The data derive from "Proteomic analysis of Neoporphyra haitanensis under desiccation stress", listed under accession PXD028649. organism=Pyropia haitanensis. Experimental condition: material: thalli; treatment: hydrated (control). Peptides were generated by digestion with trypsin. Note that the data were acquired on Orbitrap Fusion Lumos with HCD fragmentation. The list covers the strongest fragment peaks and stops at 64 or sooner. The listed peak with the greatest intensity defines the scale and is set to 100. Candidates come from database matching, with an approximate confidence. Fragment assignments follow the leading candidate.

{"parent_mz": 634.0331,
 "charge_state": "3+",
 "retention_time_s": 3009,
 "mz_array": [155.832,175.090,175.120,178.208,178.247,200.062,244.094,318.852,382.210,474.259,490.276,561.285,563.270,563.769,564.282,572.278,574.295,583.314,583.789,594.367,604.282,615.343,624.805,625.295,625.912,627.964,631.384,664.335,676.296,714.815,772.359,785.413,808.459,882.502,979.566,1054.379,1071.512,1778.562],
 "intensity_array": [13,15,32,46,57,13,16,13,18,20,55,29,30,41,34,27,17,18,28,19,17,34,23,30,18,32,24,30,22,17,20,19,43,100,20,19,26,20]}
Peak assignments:
m/z 175.120: y1 +R
m/z 882.502: y8
m/z 979.566: y9 +P
m/z 490.276: y9++
m/z 382.210: b4
m/z 594.367: b6 +VI
m/z 808.459: b8 +VD
Assignment: VPANVIVDLPPGAVFVHR
Confidence in the match: highly likely, 90%
Modifications: none
Calculated mass: 1899.0731 Da
Backbone bonds with an ion: 6 of 17
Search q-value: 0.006
Order not fixed by the main ion series: V1-N4, V5-I6, V7-D8, P11-H17